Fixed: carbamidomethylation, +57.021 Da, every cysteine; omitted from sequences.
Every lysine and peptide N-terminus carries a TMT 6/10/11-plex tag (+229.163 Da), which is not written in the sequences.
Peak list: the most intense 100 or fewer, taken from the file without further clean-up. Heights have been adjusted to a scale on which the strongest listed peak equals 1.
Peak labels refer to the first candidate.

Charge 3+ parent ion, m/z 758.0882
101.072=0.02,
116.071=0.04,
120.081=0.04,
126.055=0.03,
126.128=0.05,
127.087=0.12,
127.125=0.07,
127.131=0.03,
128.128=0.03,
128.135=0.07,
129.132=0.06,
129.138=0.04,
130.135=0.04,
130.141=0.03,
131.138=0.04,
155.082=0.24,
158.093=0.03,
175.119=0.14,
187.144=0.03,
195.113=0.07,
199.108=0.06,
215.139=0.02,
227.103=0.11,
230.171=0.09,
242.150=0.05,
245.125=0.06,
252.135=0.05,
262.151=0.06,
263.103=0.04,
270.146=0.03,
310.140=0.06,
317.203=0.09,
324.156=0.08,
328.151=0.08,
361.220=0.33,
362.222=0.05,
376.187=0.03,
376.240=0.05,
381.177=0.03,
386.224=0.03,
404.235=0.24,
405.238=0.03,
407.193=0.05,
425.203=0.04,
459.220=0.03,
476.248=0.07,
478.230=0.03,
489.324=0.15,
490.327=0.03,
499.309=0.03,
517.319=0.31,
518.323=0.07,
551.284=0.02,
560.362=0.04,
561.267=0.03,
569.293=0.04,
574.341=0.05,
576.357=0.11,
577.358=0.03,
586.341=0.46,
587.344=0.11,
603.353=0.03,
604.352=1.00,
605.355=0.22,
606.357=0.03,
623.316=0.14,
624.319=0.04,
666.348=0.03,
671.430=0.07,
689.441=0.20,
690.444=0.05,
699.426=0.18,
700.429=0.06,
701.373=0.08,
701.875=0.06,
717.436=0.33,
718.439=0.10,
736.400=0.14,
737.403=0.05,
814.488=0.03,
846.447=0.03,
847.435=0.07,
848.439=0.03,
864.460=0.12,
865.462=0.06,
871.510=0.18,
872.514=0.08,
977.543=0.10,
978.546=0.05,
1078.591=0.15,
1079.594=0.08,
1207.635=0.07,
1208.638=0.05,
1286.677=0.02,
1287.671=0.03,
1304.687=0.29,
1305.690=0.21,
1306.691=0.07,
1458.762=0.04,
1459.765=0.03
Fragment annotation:
- 175.119: y1
- 262.151: y2
- 361.220: y3
- 476.248: y4
- 623.316: y5
- 736.400: y6
- 864.460: y7
- 977.543: y8
- 1078.591: y9
- 1207.635: y10
- 1304.687: y11
- 701.373: y12(2+)
- 1458.762: y13
- 317.203: b1
- 404.235: b2
- 517.319: b3
- 604.352: b4
- 717.436: b5
- 814.488: b6
- 871.510: b7
- 158.093: y1-NH3
- 245.125: y2-NH3
- 459.220: y4-NH3
- 846.447: y7-H2O
- 847.435: y7-NH3
- 1286.677: y11-H2O
- 1287.671: y11-NH3
- 386.224: b2-H2O
- 499.309: b3-H2O
- 586.341: b4-H2O
- 699.426: b5-H2O
- 376.240: a2
- 489.324: a3
- 576.357: a4
- 689.441: a5
- 127.087: internal PG-CO
- 155.082: internal PG
- 187.144: internal TL-CO
- 195.113: internal PP
- 199.108: internal PE-CO
- 215.139: internal TL
- 227.103: internal PE
- 242.150: internal LQ
- 252.135: internal PGP
- 263.103: internal FD
- 310.140: internal PET-H2O
- 324.156: internal PPE
- 328.151: internal PET
- 376.187: internal IFD
- 381.177: internal GPPE
- 425.203: internal PPET
- 478.230: internal PGPPE
- 569.293: internal PETLQ
- 666.348: internal PPETLQ
- 101.072: imm Q
- 120.081: imm F
- 230.171: whole tag
- 126.128: reporter ion
- 127.125: reporter ion
- 127.131: reporter ion
- 128.128: reporter ion
- 128.135: reporter ion
- 129.132: reporter ion
- 129.138: reporter ion
- 130.135: reporter ion
- 130.141: reporter ion
- 131.138: reporter ion
- 362.222: y3 13C
- 405.238: b2 13C
- 490.327: a3 13C
- 518.323: b3 13C
- 577.358: a4 13C
- 587.344: b4-H2O 13C
- 605.355: b4 13C
- 606.357: b4 13C2
- 624.319: y5 13C
- 690.444: a5 13C
- 700.429: b5-H2O 13C
- 701.875: y12(2+) 13C
- 718.439: b5 13C
- 737.403: y6 13C
- 848.439: y7-NH3 13C
- 865.462: y7 13C
- 872.514: b7 13C
- 978.546: y8 13C
- 1079.594: y9 13C
- 1208.638: y10 13C
- 1305.690: y11 13C
- 1306.691: y11 13C2
- 1459.765: y13 13C
Possible peptides: {"SSISIPGPPETLQIFDVSR": 0.99}
PTMs: only the fixed ones
Molecular formula: C99[13C]4H167N24[15N]O32
Monoisotopic mass: 2271.2314 Da
Matched intensity: 96%
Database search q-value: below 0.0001
Protein's organism: Mus musculus

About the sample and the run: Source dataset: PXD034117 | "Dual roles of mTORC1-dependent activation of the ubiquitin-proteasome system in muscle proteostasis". The sample originates from Mus musculus. Experimental condition: material: skeletal muscle. Proteins were cut into peptides with trypsin. The mass spectrometer used for acquisition was Q Exactive HF.